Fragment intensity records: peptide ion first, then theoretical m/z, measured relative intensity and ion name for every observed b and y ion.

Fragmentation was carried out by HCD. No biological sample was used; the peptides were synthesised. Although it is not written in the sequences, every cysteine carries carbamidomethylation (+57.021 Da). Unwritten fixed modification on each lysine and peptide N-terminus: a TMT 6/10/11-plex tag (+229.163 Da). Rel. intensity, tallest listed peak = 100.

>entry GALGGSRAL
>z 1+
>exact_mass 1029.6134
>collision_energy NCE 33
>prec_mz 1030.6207
# Product m/z	Rel. Int.	annotation
287.192	11.0	b1
358.229	60.0	b2
471.313	100.0	b3
528.334	36.0	b4
560.315	25.0	y6
585.356	32.0	b5
672.388	20.0	b6
828.489	98.0	b7
899.526	31.0	b8
END

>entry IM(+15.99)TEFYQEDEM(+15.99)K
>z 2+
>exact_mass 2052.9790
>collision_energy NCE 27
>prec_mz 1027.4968
# Product m/z	Rel. Int.	annotation
343.254	100.0	b1
376.276	42.8	y1
490.290	28.6	b2
523.311	28.6	y2
652.354	71.4	y3
720.380	28.6	b4
767.381	14.3	y4
867.448	14.3	b5
1024.482	14.3	y6
1402.640	14.3	b9
END

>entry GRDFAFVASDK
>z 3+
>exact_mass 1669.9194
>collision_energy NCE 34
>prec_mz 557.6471
# Product m/z	Rel. Int.	annotation
279.664	7.0	b3(2+)
374.724	2.0	y5(2+)
376.276	9.0	y1
388.716	2.0	b5(2+)
448.258	5.0	y6(2+)
462.250	7.0	b6(2+)
491.303	4.0	y2
511.785	7.0	b7(2+)
547.303	5.0	b8(2+)
558.320	100.0	b3
578.335	10.0	y3
590.819	1.0	b9(2+)
648.333	4.0	b10(2+)
649.372	11.0	y4
748.440	3.0	y5
895.509	1.0	y6
923.494	1.0	b6
END

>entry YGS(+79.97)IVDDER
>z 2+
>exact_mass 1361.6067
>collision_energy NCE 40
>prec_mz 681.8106
# Product m/z	Rel. Int.	annotation
175.119	35.0	y1
304.162	100.0	y2
393.234	12.0	b1
419.188	21.0	y3
450.255	9.0	b2
534.215	2.0	y4
746.368	3.0	y6
END

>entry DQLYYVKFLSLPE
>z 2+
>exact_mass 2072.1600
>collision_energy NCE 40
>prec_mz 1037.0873
# Product m/z	Rel. Int.	annotation
148.060	2.0	y1
245.113	65.0	y2
345.197	68.0	b1
358.197	3.0	y3
473.256	74.0	b2
586.340	63.0	b3
684.900	100.0	b7(2+)
749.403	73.0	b4
758.434	80.0	b8(2+)
800.963	28.0	y11(2+)
814.976	44.0	b9(2+)
858.492	35.0	b10(2+)
912.466	54.0	b5
915.034	2.0	b11(2+)
1011.535	29.0	b6
1062.640	4.0	y7
1368.793	3.0	b7
1487.835	1.0	y10
1515.861	2.0	b8
END

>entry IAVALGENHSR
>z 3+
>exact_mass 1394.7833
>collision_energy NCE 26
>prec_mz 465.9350
# Product m/z	Rel. Int.	annotation
175.119	3.0	y1
200.109	4.0	y3(2+)
257.130	9.0	y4(2+)
262.151	9.0	y2
321.651	4.0	y5(2+)
343.254	3.0	b1
350.162	30.0	y6(2+)
399.210	10.0	y3
406.704	24.0	y7(2+)
414.291	17.0	b2
442.223	7.0	y8(2+)
513.253	20.0	y4
513.360	44.0	b3
567.827	3.0	b9(2+)
584.397	100.0	b4
611.343	2.0	b10(2+)
642.295	15.0	y5
697.481	14.0	b5
699.317	76.0	y6
754.502	10.0	b6
812.401	15.0	y7
883.438	3.0	y8
883.545	3.0	b7
997.588	3.0	b8
END

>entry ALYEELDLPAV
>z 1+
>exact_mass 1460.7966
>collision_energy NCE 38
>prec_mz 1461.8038
# Product m/z	Rel. Int.	annotation
189.123	1.0	y2
286.176	7.0	y3
301.207	79.0	b1
414.291	84.0	b2
577.355	47.0	b3
706.397	61.0	b4
835.440	64.0	b5
948.524	16.0	b6
1063.551	100.0	b7
1176.635	4.0	b8
END

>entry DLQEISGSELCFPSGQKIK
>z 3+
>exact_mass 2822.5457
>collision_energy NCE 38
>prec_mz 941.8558
# Product m/z	Rel. Int.	annotation
345.197	53.0	b1
376.276	49.0	y1
423.812	4.0	y3(2+)
458.281	28.0	b2
487.842	7.0	y4(2+)
489.360	21.0	y2
516.352	16.0	y5(2+)
559.869	3.0	y6(2+)
586.340	44.0	b3
608.395	100.0	y7(2+)
681.929	33.0	y8(2+)
715.382	96.0	b4
761.944	17.0	y9(2+)
818.486	10.0	y10(2+)
828.466	58.0	b5
846.618	12.0	y3
883.008	4.0	y11(2+)
915.498	24.0	b6
926.524	3.0	y12(2+)
955.034	6.0	y13(2+)
972.520	14.0	b7
974.676	5.0	y4
998.551	11.0	y14(2+)
1055.093	7.0	y15(2+)
1059.552	13.0	b8
1118.730	15.0	y6
1168.104	6.0	b17(2+)
1183.643	3.0	y17(2+)
1188.595	32.0	b9
1215.782	69.0	y7
1224.646	4.0	b18(2+)
1301.679	16.0	b10
1362.851	9.0	y8
1461.709	8.0	b11
1522.882	7.0	y9
1608.778	3.0	b12
END

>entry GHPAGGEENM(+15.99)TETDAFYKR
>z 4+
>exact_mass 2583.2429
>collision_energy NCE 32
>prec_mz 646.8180
# Product m/z	Rel. Int.	annotation
175.119	12.0	y1
212.629	7.0	b2(2+)
261.155	7.0	b3(2+)
287.192	20.0	b1
296.674	8.0	b4(2+)
325.185	8.0	b5(2+)
348.224	1.0	y3(2+)
353.695	9.0	b6(2+)
418.217	9.0	b7(2+)
421.758	2.0	y4(2+)
424.251	100.0	b2
457.276	33.0	y5(2+)
482.738	6.0	b8(2+)
514.790	5.0	y6(2+)
521.303	2.0	b3
532.377	1.0	y2
539.759	4.0	b9(2+)
565.314	11.0	y7(2+)
592.340	6.0	b4
629.835	13.0	y8(2+)
649.362	3.0	b5
680.359	13.0	y9(2+)
695.440	2.0	y3
706.383	3.0	b6
753.877	1.0	y10(2+)
810.898	1.0	y11(2+)
835.426	5.0	b7
842.509	2.0	y4
913.546	6.0	y5
964.469	2.0	b8
996.962	1.0	y15(2+)
1028.573	2.0	y6
1129.620	3.0	y7
1258.663	1.0	y8
1359.711	2.0	y9
END

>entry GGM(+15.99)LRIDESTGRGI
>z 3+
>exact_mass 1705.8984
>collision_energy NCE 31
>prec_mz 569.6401
# Product m/z	Rel. Int.	annotation
494.776	100.0	b7(2+)
559.297	25.0	b8(2+)
590.326	25.0	y6
719.368	75.0	y7
END

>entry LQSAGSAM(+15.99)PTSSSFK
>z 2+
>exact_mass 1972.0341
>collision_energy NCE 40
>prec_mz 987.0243
# Product m/z	Rel. Int.	annotation
343.254	100.0	b1
376.276	92.0	y1
471.313	79.0	b2
523.344	42.0	y2
558.345	50.0	b3
610.376	39.0	y3
629.382	35.0	b4
686.403	38.0	b5
697.408	28.0	y4
773.435	67.0	b6
784.440	44.0	y5
844.473	61.0	b7
885.488	11.0	y6
982.541	62.0	y7
991.508	3.0	b8
END

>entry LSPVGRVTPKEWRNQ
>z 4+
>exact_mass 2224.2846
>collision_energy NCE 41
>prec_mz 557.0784
# Product m/z	Rel. Int.	annotation
147.076	21.0	y1
261.119	6.0	y2
343.254	23.0	b1
420.269	21.0	b6(2+)
430.286	100.0	b2
498.657	11.0	b10(3+)
514.962	9.0	y10(3+)
520.327	5.0	b8(2+)
541.671	63.0	b11(3+)
593.830	28.0	y7(2+)
603.300	25.0	y4
603.698	14.0	b12(3+)
626.407	18.0	b4
628.353	9.0	y14(3+)
644.354	14.0	y8(2+)
683.429	11.0	b5
693.888	20.0	y9(2+)
732.342	5.0	y5
942.026	10.0	y14(2+)
END

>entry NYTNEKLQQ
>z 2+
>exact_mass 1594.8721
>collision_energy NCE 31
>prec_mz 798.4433
# Product m/z	Rel. Int.	annotation
147.076	69.0	y1
344.213	27.0	b1
507.276	14.0	b2
604.837	38.0	b6(2+)
608.324	9.0	b3
661.379	55.0	b7(2+)
722.367	13.0	b4
725.409	100.0	b8(2+)
745.477	19.0	y4
851.410	19.0	b5
874.520	10.0	y5
988.562	12.0	y6
1089.610	22.0	y7
1208.668	7.0	b6
1252.673	58.0	y8
END